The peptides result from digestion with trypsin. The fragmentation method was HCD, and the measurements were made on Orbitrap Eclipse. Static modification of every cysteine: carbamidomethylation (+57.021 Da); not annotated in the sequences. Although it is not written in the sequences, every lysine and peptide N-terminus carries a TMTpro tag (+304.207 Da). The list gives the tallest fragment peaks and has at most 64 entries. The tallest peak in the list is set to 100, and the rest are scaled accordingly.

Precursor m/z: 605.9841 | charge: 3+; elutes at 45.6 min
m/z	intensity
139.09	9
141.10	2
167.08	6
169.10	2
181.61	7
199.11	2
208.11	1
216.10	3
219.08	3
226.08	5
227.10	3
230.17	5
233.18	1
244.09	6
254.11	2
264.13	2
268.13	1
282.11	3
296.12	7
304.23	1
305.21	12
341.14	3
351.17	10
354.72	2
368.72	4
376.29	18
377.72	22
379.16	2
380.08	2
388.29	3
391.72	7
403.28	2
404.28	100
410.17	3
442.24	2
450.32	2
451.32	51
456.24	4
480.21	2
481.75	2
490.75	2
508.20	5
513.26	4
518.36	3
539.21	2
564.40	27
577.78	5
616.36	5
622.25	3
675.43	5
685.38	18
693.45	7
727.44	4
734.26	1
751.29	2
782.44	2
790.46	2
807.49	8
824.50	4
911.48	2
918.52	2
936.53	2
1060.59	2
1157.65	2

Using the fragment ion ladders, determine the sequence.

For precursor m/z 605.9841 and charge 3+: neutral mass 1814.930 Da.

y series, read from the C-terminus, beginning at water plus a proton (19.018):
y1 451.32: +432.30 = K(+304.21)
y2 564.40: +113.08 = L/I
y3 693.45: +129.05 = E
y4 807.49: +114.04 = N
y5 936.53: +129.04 = E
Last y ion to MH+: 879.41 = a stretch that the mass alone does not identify

b series from the N-terminal end, starting value H+ (1.007):
b1 404.28: +403.27 = V with the terminal +304.21
b3 616.36: +212.08 = perhaps D + P (order unknown)

Given the precursor mass, the b ion at 616.36 and the y ion at 936.53 break bonds that are 264.06 apart: a stretch that the mass alone does not identify

Reading, N- to C-terminus: V[gap 212.08][gap 264.06]ENELK (unresolved stretches are given as masses). L is written for L/I.

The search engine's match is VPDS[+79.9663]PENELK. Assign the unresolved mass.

Gap 212.08 -> PD (212.080)
Gap 264.06 -> S[+79.9663]P (264.051)
The peptide's calculated mass is 1814.931 Da.

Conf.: 0.99
Ions assigned: int PE-CO (199.11), int EN-CO (216.10), int EN-H2O (226.08), int PE (227.10), int EN (244.09), whole tag (305.21), int PEN (341.14), a1 (376.29), int PDS[+79.9663] (380.08), b1 (404.28), y1 (451.32), y2 (564.40), b3 (616.36), y3-H2O (675.43), b4-H3PO4 (685.38), y3 (693.45), b5-H3PO4 (782.44), y4-NH3 (790.46), y4 (807.49), b6-H3PO4 (911.48), y5-H2O (918.52), y5 (936.53)